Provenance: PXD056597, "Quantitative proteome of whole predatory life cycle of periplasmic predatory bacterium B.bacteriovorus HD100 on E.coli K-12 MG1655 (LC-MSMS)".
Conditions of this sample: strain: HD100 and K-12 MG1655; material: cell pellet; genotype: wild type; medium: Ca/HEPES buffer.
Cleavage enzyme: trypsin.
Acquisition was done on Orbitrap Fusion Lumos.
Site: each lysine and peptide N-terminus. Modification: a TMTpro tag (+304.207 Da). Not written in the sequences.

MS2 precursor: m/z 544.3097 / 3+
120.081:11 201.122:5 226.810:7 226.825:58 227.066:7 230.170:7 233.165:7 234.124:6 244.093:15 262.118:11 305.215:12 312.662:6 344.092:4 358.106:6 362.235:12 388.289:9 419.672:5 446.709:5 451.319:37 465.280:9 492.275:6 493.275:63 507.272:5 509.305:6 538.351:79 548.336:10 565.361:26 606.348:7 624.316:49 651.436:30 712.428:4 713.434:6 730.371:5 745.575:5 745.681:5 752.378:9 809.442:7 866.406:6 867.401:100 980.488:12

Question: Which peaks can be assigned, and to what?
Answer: b5 = 867.40 | y2 = 538.35 | b2 = 493.28 | b3 = 624.32 | y1 = 451.32 | y3 = 651.44 | int QD = 244.09 | b6 = 980.49 | b1 = 362.24 | intact tag = 305.22 | b4 = 752.38 | a2 = 465.28 | int LS = 201.12

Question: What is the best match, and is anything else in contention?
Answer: GMMQDLLSK, probability 99%

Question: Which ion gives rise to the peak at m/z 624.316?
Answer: Ion: b3. m/z: 624.316. Corresponds to the first 3 residues (GMM), charge 1+.

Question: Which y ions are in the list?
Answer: y1, y2 and y3.